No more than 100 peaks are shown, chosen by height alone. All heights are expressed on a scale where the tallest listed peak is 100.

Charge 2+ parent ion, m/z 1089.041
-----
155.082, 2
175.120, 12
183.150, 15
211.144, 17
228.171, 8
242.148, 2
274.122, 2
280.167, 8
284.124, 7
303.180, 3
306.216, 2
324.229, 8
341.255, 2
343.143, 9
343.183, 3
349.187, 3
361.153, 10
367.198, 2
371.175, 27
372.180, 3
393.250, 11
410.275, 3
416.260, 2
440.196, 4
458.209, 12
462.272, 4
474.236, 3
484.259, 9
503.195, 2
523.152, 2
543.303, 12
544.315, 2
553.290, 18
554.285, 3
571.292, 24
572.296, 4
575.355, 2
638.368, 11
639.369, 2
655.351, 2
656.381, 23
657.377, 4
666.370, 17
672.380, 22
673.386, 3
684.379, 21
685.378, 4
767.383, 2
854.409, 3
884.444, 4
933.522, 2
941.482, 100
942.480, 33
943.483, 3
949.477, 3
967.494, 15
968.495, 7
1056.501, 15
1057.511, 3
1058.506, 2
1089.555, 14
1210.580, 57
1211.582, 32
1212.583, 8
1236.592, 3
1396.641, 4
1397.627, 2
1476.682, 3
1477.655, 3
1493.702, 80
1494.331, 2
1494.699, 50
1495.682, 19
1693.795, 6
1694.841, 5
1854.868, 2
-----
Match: LPLC(cam)SLPGEPGN(deam)GPDQQLQR
Conf.: 0.99
Modifications: carbamidomethylation on C4 and deamidation on N12
Elemental formula: C92H149N27O32S
Intensity explained: 80%
Backbone bonds with an ion: 14 of 19
Protein match: Ataxin-7-like protein 3B (ATXN7L3B, Q96GX2)
Order taken from the database: L1-P2, G8-E9, P10-G11, G13-D15
Marked peaks: 941.482: y8; 1493.702: y14; 1210.580: y11; 1494.699: y14 M+1; 942.480: y8 M+1; 1211.582: y11 M+1; 371.175: int(PLC(cam)); 571.292: b5; 656.381: a6; 672.380: y5; 684.379: b6; 211.144: b2; 666.370: b6-18; 1056.501: y9; 183.150: a2; 967.494: b9; 175.120: y1; 458.209: int(PLC(cam)S); 361.153: int(LC(cam)S); 484.259: b4; 343.143: int(LC(cam)S-18); 1212.583: y11 M+2; 324.229: b3; 968.495: b9 M+1; 284.124: int(PGE); 685.378: b6 M+1; 1396.641: y13; 572.296: b5 M+1; 949.477: b9-18; 372.180: int(PLC(cam)) M+1; 303.180: y2; 1476.682: y14-17; 1057.511: y9 M+1; 943.483: y8 M+2; 673.386: y5 M+1; 474.236: int(LC(cam)SL); 1236.592: b12; 306.216: b3-18; 655.351: y5-17; 544.315: y4; 1058.506: y9 M+2; 416.260: y3; 274.122: int(LC(cam)); 155.082: int(PG); 242.148: int(QL)

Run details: Derived from Homo sapiens. Conditions of this sample: material: cell line; strain: OVCAR3. Cleavage enzyme: trypsin. Fragmented by HCD.